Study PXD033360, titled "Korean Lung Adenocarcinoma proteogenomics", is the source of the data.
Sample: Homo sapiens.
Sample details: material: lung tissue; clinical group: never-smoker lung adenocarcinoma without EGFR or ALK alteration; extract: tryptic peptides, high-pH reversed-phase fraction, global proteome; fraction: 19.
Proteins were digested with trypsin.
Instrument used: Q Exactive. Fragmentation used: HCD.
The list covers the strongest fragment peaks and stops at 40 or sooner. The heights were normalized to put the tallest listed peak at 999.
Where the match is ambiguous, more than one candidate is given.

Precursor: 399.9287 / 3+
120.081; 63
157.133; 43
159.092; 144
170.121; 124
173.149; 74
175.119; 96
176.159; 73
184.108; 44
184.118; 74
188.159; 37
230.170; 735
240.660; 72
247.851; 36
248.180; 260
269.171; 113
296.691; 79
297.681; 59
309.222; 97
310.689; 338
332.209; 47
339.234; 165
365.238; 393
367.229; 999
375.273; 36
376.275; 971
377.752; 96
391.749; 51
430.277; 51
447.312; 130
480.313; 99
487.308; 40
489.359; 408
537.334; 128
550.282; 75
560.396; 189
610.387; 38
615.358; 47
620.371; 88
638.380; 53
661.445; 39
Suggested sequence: [TMT6plex]-HLGTAIK[TMT6plex]
Confidence in the match: toss-up
Lower-ranked matches: [TMT6plex]-HLGATIK[TMT6plex] - long shot
Fragment annotation, assuming the first: 376.275 [y1], 489.359 [y2], 560.396 [y3], 661.445 [y4], 367.229 [b1], 184.118 [b1^2], 480.313 [b2], 240.660 [b2^2], 537.334 [b3], 269.171 [b3^2], 638.380 [b4], 620.371 [b4-H2O], 310.689 [b4-H2O^2], 339.234 [a1], 610.387 [a4], 230.170 [intact tag]